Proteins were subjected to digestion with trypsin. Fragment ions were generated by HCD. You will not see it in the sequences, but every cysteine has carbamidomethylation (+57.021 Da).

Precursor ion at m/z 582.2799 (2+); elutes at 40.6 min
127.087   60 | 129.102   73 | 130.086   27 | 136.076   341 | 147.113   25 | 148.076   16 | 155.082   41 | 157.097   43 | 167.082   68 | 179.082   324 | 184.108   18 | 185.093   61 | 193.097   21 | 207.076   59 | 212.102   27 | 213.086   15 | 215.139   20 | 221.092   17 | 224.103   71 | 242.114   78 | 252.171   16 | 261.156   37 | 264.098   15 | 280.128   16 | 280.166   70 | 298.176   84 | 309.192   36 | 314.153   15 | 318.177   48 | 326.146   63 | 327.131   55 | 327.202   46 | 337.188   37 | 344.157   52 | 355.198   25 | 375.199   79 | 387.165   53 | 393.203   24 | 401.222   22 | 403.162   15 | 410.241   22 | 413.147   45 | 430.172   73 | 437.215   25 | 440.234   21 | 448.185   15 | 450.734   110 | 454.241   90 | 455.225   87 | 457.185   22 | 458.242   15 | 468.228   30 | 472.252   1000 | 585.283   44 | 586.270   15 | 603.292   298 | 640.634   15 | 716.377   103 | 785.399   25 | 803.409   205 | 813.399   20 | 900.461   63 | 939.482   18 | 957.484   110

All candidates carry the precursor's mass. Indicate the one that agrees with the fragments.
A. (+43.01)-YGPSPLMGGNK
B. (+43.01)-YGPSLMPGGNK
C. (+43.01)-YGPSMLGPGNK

(+43.01)-YGPSLMPGGNK, candidate B.

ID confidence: 0.99
Annotation: 147.113 y1, 261.156 y2, 318.177 y3, 375.199 y4, 472.252 y5, 603.292 y6, 716.377 y7, 803.409 y8, 900.461 y9, 450.734 y9++, 957.484 y10, 207.076 b1, 264.098 b2, 448.185 b4, 129.102 y1-H2O, 130.086 y1-NH3, 455.225 y5-NH3, 586.270 y6-NH3, 785.399 y8-H2O, 393.203 y8-H2O++, 430.172 b4-H2O, 179.082 a1, 127.087 internal-GP-CO, 155.082 internal-GP, 157.097 internal-PS-CO, 167.082 internal-PS-H2O, 185.093 internal-PS, 212.102 internal-PGG, 224.103 internal-GPS-H2O, 242.114 internal-GPS, 280.166 internal-PSL-H2O, 298.176 internal-PSL, 326.146 internal-PGGN, 355.198 internal-GPSL, 136.076 imm(Y)